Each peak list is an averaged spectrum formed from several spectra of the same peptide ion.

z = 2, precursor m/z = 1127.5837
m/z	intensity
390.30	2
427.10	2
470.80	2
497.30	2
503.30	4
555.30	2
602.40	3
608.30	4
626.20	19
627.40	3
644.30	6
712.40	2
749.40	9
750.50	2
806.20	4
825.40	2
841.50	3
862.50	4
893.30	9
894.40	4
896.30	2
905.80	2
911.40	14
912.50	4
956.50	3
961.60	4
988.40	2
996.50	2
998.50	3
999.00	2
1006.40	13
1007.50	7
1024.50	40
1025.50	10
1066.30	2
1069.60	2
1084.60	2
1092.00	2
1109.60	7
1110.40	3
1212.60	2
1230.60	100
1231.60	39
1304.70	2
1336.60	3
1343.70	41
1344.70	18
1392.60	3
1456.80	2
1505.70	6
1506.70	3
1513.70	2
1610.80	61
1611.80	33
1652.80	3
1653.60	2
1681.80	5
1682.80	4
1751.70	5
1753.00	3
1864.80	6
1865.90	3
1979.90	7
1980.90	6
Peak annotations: y11 1230.60; y15 1610.80; y12 1343.70; b10 1024.50; y11+i 1231.60; y15+i 1611.80; b6-18 626.20; y12+i 1344.70; b9 911.40; b10-18 1006.40; b10+i 1025.50; y6 749.40; b9-18 893.30; b19 1979.90; b6 644.30; b19+i 1980.90; b18 1864.80; b15 1505.70; y16 1681.80; b17 1751.70; y8 961.60; y15^2 806.20; b9+i 912.50; y16+i 1682.80; y4 503.30; y7 862.50; b18+i 1865.90; b15+i 1506.70; y19^2 998.50; b16 1652.80; y16^2 841.50; b14 1392.60; y5 602.40; y14 1513.70; y13 1456.80; b5-18 555.30; y3 390.30; y11-18 1212.60; y6+i 750.50; b4-18 427.10
Top candidate: EEGEQAPGIIPGDVIFVIDQK 99%
Mods: none
Formula: C101H160N24O34
Theoretical neutral mass: 2253.1529 Da
Protein: Mitochondrial protein import protein mas5 (mas5, O74752)
Protein positions: 228-248
Organism: Schizosaccharomyces pombe

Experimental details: Source organism: Schizosaccharomyces pombe. MS/MS fragmentation: CID. Fragment masses are of low resolution, good to about 0.5 m/z.